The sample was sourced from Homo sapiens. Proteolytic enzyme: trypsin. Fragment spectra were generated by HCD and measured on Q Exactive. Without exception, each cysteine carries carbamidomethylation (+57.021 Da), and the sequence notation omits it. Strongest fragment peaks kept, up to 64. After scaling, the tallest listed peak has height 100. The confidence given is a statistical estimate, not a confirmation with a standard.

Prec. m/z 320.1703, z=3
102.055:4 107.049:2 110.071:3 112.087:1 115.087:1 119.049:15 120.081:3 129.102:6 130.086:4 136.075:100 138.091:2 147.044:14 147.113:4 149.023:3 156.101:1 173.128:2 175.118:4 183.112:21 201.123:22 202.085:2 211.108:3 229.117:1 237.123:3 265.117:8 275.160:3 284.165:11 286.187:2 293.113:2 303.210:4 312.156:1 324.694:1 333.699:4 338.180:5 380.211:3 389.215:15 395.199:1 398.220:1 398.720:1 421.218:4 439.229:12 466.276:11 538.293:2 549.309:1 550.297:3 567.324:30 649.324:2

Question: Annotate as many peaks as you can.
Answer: Imm-E (102.06), Imm-R-NH3 (112.09), y1-H2O (129.10), y1-NH3 (130.09), Imm-Y (136.08), y1 (147.11), int VT-CO (173.13), int VT-H2O (183.11), int VT (201.12), int EV-H2O (211.11), int EV (229.12), a2 (265.12), y4-H2O(2+) (275.16), y4(2+) (284.17), y2-NH3 (286.19), b2 (293.11), y2 (303.21), y5-H2O(2+) (324.69), y5(2+) (333.70), y6-H2O(2+) (389.22), y6(2+) (398.22), y6(2+) isotope (398.72), int TYR (421.22), y3 (466.28), y4-H2O (549.31), y4-NH3 (550.30), y4 (567.32)

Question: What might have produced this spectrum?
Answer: {"YEVTYRK": "99%"}

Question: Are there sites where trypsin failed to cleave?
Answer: 1 missed, following R6.